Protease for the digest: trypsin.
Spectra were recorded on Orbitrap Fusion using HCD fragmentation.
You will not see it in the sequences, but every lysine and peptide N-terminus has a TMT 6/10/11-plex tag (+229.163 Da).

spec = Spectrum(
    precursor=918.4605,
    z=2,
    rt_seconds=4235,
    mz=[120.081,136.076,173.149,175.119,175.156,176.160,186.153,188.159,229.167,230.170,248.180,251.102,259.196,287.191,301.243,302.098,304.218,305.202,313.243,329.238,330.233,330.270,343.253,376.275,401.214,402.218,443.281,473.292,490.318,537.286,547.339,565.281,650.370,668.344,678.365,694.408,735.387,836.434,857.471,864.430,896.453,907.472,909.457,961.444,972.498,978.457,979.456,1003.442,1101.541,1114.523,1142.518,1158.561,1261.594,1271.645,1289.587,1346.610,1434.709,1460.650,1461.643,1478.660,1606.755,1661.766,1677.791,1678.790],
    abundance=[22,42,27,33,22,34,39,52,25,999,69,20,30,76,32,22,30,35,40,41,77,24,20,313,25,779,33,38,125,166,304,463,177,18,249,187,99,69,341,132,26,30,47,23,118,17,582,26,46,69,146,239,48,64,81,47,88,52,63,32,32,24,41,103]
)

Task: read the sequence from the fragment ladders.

Neutral mass 1834.906 Da (precursor m/z 918.4605, 2+).

y ions: C-terminus first, starting mass water plus a proton (19.018):
y1 376.275: +357.257 = K(+229.16)
y2 490.318: +114.043 = N
y3 547.339: +57.021 = G
y4 694.408: +147.069 = F
y5 857.471: +163.063 = Y
y6 972.498: +115.027 = D
y7 1101.541: +129.043 = E
y8 1158.561: +57.020 = G
y9 1271.645: +113.084 = L/I
y10 1434.709: +163.064 = Y
Last y -> MH+ (whole peptide): 401.20 = a gap that could be D + G, after taking off the terminal +229.16

We read the b series from the N-terminus, starting from a proton (1.007):
b1 287.191: +286.184 = G with the terminal +229.16
b2 402.218: +115.027 = D
b3 565.281: +163.063 = Y
b4 678.365: +113.084 = L/I
b5 735.387: +57.022 = G
b6 864.430: +129.043 = E
b7 979.456: +115.026 = D
b8 1142.518: +163.062 = Y
b9 1289.587: +147.069 = F
b10 1346.610: +57.023 = G
b11 1460.650: +114.040 = N
Whole peptide (MH+, less water) minus the last b ion: 357.25 = K(+229.16)

Peptide matched to the spectrum: GDYIGEDYFGNK, computed mass 1834.914 Da. The mass differences alone cannot distinguish L from I.

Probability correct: 0.99
Ions assigned: y1 (376.28), y2 (490.32), y3 (547.34), y4 (694.41), y5 (857.47), y6 (972.50), y7 (1101.54), y8 (1158.56), y9 (1271.65), y10 (1434.71), b1 (287.19), b2 (402.22), b3 (565.28), b4 (678.37), b5 (735.39), b6 (864.43), b7 (979.46), b8 (1142.52), b9 (1289.59), b10 (1346.61), b11 (1460.65), y2-NH3 (473.29), b7-H2O (961.44), a1 (259.20), a3 (537.29), a4 (650.37), a6 (836.43), a8 (1114.52), a9 (1261.59), prec-H2O++ (909.46), int GED (302.10), imm. F (120.08), imm. Y (136.08), tag ion (230.17), b11 13C (1461.64)